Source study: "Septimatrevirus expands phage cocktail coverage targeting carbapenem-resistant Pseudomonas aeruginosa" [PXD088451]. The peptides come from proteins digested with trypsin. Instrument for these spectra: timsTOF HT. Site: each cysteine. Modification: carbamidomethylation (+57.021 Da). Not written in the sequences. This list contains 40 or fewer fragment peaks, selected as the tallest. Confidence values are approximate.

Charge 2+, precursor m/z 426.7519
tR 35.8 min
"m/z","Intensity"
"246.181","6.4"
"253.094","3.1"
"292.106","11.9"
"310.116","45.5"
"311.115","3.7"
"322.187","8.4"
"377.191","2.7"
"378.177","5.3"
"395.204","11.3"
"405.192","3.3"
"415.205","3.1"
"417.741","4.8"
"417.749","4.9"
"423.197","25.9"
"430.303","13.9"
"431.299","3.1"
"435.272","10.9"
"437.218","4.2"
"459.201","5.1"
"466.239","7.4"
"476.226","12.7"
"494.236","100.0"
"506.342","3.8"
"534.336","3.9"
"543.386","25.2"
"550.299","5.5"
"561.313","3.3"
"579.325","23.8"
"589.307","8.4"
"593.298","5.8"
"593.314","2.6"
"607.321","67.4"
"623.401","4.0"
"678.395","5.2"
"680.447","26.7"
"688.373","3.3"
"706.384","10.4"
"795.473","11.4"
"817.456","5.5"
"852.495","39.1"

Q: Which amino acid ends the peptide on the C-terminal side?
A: Lysine, symbol K.

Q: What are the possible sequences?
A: GN(deam)HIALVK - almost certain, 99%

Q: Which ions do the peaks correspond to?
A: 246.181 = y2, 430.303 = y4, 543.386 = y5, 680.447 = y6, 795.473 = y7, 310.116 = b3, 423.197 = b4, 494.236 = b5, 607.321 = b6, 706.384 = b7, 292.106 = b3-H2O, 405.192 = b4-H2O, 476.226 = b5-H2O, 589.307 = b6-H2O, 688.373 = b7-H2O, 395.204 = a4, 466.239 = a5, 579.325 = a6, 678.395 = a7, 417.749 = parent-H2O++, 852.495 = parent, 253.094 = N(deam)H internal, 322.187 = HIA internal, 435.272 = HIAL internal, 437.218 = N(deam)HIA internal

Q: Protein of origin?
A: Virion protein (A0A6M4B745, Pseudomonas phage), residues 157 to 164.

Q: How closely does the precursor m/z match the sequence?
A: Theoretical m/z 426.7505; mass error +3.2 ppm.

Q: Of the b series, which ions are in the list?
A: b3, b4, b5, b6 and b7.

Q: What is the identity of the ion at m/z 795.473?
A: At m/z 795.473 the ion is y7, which denotes the last 7 residues (NHIALVK), charge 1+.